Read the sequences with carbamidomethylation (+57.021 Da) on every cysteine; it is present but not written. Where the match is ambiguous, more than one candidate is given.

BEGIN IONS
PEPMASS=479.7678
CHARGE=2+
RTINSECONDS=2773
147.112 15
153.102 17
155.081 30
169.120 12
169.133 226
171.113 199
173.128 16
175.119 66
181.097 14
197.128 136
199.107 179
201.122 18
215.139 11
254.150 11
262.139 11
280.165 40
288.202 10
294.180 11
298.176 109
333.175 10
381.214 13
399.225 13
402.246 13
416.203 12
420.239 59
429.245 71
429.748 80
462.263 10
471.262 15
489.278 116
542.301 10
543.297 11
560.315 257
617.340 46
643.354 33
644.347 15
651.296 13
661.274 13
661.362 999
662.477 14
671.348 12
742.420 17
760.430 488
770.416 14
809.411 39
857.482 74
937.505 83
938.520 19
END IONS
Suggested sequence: TPVTASNIR - 99%
Modifications: none | Intensity explained: 86% | Backbone bonds with an ion: 8 of 8 | Source protein: DNA-directed RNA polymerase subunit beta (rpoB, Q6MJ09) | Precursor neutral mass: 957.521 Da | Stretches of unproven order: none
Fragment annotation:
y1 175.119
y2 288.202
y3 402.246
y4 489.278
y5 560.315
y6 661.362
y7 760.430
y8 857.482
y8++ 429.245
b2 199.107
b3 298.176
b4 399.225
y5-H2O 542.301
y6-H2O 643.354
y7-H2O 742.420
y8-H2O++ 420.239
b2-H2O 181.097
b3-H2O 280.165
b4-H2O 381.214
a2 171.113
internal PV-CO 169.133
internal VT-CO 173.128
internal PV 197.128
internal VT 201.122

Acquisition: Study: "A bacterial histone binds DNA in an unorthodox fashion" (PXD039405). Conditions of this sample: organism: Bdellovibrio bacteriovorus; material: cells; extract: whole cell extract; method: Q Exactive, HCD, 120 min gradient. Protease for the digest: trypsin. Method used for fragmentation: HCD.